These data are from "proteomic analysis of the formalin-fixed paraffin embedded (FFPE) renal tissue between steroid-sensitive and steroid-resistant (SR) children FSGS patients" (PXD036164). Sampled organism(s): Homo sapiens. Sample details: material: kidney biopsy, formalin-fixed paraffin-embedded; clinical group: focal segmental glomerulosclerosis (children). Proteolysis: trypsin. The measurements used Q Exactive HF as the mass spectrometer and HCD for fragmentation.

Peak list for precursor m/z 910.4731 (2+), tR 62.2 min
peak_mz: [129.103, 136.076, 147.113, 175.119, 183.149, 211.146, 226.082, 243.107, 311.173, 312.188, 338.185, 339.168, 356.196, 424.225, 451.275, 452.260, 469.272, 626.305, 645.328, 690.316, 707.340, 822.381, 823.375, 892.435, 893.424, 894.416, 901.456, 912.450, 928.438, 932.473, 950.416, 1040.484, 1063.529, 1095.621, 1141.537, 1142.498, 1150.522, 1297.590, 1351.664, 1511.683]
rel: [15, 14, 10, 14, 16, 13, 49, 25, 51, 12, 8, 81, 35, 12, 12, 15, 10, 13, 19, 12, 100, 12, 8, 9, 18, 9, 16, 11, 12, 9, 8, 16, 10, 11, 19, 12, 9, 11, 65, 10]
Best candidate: not identified
Precursor neutral mass: 1818.932 Da